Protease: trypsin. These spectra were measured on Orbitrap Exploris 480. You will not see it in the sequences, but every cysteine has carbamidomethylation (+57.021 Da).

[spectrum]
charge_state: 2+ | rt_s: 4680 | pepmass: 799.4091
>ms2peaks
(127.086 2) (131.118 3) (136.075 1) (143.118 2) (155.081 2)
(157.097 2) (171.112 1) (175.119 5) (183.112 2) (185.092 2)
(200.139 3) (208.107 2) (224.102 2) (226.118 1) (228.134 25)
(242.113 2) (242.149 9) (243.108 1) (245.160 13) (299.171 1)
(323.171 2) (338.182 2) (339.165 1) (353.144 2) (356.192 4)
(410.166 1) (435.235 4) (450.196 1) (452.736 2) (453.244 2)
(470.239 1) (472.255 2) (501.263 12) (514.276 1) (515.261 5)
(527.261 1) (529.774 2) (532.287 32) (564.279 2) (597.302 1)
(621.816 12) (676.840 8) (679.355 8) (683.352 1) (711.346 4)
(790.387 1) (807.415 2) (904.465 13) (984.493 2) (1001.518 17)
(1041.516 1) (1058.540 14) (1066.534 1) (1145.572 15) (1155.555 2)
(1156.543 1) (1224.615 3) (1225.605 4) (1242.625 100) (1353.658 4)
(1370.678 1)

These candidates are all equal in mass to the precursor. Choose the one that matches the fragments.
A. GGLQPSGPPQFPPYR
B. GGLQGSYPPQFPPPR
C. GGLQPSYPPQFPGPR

Answer: A
In terms of matched b and y ions, the counts are 21 for A, 6 for B and 10 for C.

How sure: 99%
Peak annotations:
- 1242.625: y(11)
- 532.287: y(4)
- 228.134: b(3)
- 1001.518: y(8)
- 1145.572: y(10)
- 1058.540: y(9)
- 904.465: y(7)
- 501.263: y(8)++
- 621.816: y(11)++
- 242.149: internal-LQ
- 679.355: y(5)
- 676.840: y(12)-H2O++
- 175.119: y(1)
- 515.261: y(4)-NH3
- 435.235: y(3)
- 356.192: b(4)
- 1353.658: y(12)-NH3
- 1225.605: y(11)-NH3
- 1224.615: y(11)-H2O
- 200.139: a(3)
- 564.279: y(10)-H2O++
- 185.092: internal-PS
- 242.113: internal-PSG
- 453.244: b(5)
- 338.182: y(2)
- 323.171: internal-PPQ
- 143.118: internal-GL-CO
- 224.102: internal-PSG-H2O
- 157.097: internal-PS-CO
- 127.086: internal-GP-CO
- 155.081: internal-GP
- 529.774: y(9)++
- 807.415: y(6)
- 984.493: y(8)-NH3
- 452.736: y(7)++
- 171.112: internal-GL
- 1370.678: y(12)
- 470.239: internal-PPQF
- 339.165: b(4)-NH3
- 790.387: y(6)-NH3
- 299.171: internal-GLQ
- 597.302: b(7)
- 226.118: internal-QP
- 514.276: y(4)-H2O
- 1066.534: b(11)
- 1041.516: y(9)-NH3
- 136.075: imm Y